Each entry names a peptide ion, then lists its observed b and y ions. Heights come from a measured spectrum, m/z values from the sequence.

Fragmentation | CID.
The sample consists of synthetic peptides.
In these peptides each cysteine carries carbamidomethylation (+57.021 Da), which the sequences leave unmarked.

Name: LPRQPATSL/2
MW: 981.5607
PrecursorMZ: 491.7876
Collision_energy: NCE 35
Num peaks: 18
211.144 2 b2
219.134 58 y2
296.682 2 b5^2
320.182 24 y3
332.200 7 b6^2
367.245 19 b3
382.724 29 b7^2
391.219 3 y4
426.240 77 b8^2
435.246 61 y8^2
495.304 2 b4
592.357 3 b5
616.330 4 y6
663.394 80 b6
764.441 100 b7
772.431 12 y7
851.473 16 b8
869.484 11 y8

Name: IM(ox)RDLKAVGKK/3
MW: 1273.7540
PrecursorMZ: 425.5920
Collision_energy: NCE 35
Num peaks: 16
147.113 5 y1
315.719 3 y6^2
332.229 4 y3
372.261 98 y7^2
387.221 16 b6^2
431.298 3 y4
472.273 5 b8^2
500.784 3 b9^2
502.335 26 y5
507.825 2 y9^2
532.255 100 b4
564.832 65 b10^2
581.342 3 y10^2
630.430 1 y6
645.339 7 b5
773.434 1 b6

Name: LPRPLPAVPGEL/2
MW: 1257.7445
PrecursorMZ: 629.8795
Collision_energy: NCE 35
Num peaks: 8
415.219 84 y4
514.287 4 y5
564.332 19 b11^2
577.382 4 b5
682.377 3 y7
745.472 2 b7
844.540 100 b8
892.514 1 y9

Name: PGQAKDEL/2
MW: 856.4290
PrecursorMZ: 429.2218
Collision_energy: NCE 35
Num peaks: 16
132.102 23 y1
155.081 36 b2
261.145 14 y2
283.140 73 b3
299.153 32 b6^2
354.177 91 b4
363.674 100 b7^2
376.171 23 y3
380.695 9 y7^2
482.272 41 b5
504.266 45 y4
575.304 64 y5
597.299 45 b6
703.362 50 y6
726.342 55 b7
760.384 95 y7

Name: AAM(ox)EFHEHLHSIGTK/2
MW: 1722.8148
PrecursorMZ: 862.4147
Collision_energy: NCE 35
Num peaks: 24
305.182 25 y3
418.266 25 y4
505.298 75 y5
610.269 25 b10^2
642.357 100 y6
653.785 50 b11^2
703.287 38 b6
710.327 25 b12^2
717.860 12 y12^2
738.838 50 b13^2
755.441 88 y7
789.362 38 b14^2
791.378 38 y13^2
826.896 12 y14^2
832.329 100 b7
892.500 75 y8
969.388 25 b8
1021.543 50 y9
1082.472 62 b9
1158.601 75 y10
1219.531 62 b10
1305.670 12 y11
1306.563 25 b11
1419.647 25 b12

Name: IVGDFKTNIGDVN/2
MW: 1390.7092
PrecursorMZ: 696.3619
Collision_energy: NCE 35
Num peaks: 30
213.160 12 b2
232.129 4 y2
270.181 2 b3
347.156 2 y3
385.208 17 b4
404.178 8 y4
430.727 1 y8^2
494.777 2 b9^2
504.261 4 y9^2
517.262 5 y5
523.287 1 b10^2
532.277 15 b5
561.775 6 y10^2
580.801 86 b11^2
590.286 7 y11^2
630.335 100 b12^2
631.305 73 y6
639.820 6 y12^2
660.372 16 b6
732.352 9 y7
761.419 7 b7
860.447 12 y8
875.462 20 b8
988.546 60 b9
1007.516 17 y9
1045.568 13 b10
1122.543 3 y10
1160.595 30 b11
1179.564 54 y11
1259.663 5 b12

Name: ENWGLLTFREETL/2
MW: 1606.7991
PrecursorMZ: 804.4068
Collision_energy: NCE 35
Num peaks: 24
233.150 4 y2
244.093 2 b2
362.192 1 y3
430.172 4 b3
487.194 3 b4
491.235 3 y4
600.278 15 b5
623.814 3 b10^2
647.336 42 y5
682.864 24 y11^2
688.336 18 b11^2
713.362 16 b6
738.859 68 b12^2
794.404 36 y6
814.409 4 b7
895.452 100 y7
961.478 4 b8
1008.536 78 y8
1117.579 18 b9
1121.620 11 y9
1178.642 29 y10
1246.621 9 b10
1364.721 7 y11
1375.664 31 b11

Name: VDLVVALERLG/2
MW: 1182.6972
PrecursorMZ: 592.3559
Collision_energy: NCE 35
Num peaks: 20
189.123 5 y2
215.103 1 b2
328.187 11 b3
345.224 13 y3
427.255 22 b4
474.267 25 y4
485.308 3 y9^2
498.298 100 b9^2
526.324 20 b5
542.822 2 y10^2
554.840 42 b10^2
587.351 7 y5
597.361 2 b6
658.388 35 y6
710.445 16 b7
757.457 36 y7
839.487 10 b8
856.525 6 y8
969.609 2 y9
995.588 39 b9

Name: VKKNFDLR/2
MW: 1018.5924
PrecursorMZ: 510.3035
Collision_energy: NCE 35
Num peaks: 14
175.119 8 y1
228.171 10 b2
288.203 100 y2
356.266 3 b3
396.722 11 y6^2
403.230 3 y3
460.769 12 y7^2
470.309 3 b4
550.298 3 y4
617.377 1 b5
664.341 20 y5
732.404 74 b6
792.436 41 y6
845.488 3 b7

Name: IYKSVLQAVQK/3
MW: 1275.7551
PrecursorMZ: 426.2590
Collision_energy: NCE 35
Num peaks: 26
147.113 4 y1
187.624 1 y3^2
223.142 2 y4^2
275.171 4 y2
277.155 17 b2
287.171 8 y5^2
296.179 1 b5^2
343.713 16 y6^2
352.721 23 b6^2
374.240 15 y3
393.248 3 y7^2
405.250 2 b3
416.750 25 b7^2
445.277 54 y4
452.269 6 b8^2
492.282 9 b4
500.811 100 y9^2
501.803 47 b9^2
565.832 5 b10^2
573.336 50 y5
582.343 87 y10^2
591.350 11 b5
686.420 5 y6
704.434 11 b6
832.493 2 b7
872.520 4 y8

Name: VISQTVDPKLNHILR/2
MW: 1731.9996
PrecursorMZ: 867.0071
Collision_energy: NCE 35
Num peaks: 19
300.192 1 b3
428.250 1 b4
495.814 5 y8^2
529.298 4 b5
538.346 2 y4
628.366 3 b6
652.389 4 y5
653.385 3 y11^2
717.415 1 y12^2
743.393 23 b7
760.931 14 y13^2
765.473 4 y6
817.473 3 y14^2
990.621 100 y8
1081.625 2 b10
1105.648 11 y9
1204.716 5 y10
1305.764 3 y11
1558.895 2 b14

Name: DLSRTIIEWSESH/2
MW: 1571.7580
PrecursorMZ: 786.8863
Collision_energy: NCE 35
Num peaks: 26
243.109 14 y2
372.151 8 y3
387.656 2 y6^2
459.183 29 y4
472.251 8 b4
500.740 8 y8^2
557.798 2 b9^2
573.299 4 b5
601.314 4 b10^2
629.315 5 y10^2
645.263 54 y5
665.836 4 b11^2
672.831 22 y11^2
686.383 26 b6
709.352 6 b12^2
729.373 100 y12^2
774.305 37 y6
799.467 48 b7
887.389 21 y7
928.510 89 b8
1000.473 6 y8
1101.521 10 y9
1114.589 63 b9
1201.621 18 b10
1330.664 68 b11
1417.696 65 b12

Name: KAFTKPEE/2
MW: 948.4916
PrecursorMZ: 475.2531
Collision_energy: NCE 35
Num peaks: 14
148.060 5 y1
200.139 7 b2
347.208 7 b3
374.156 30 y3
375.687 5 y6^2
401.727 16 b7^2
411.206 12 y7^2
448.255 9 b4
502.251 9 y4
576.350 21 b5
603.298 23 y5
750.367 65 y6
802.446 5 b7
821.404 100 y7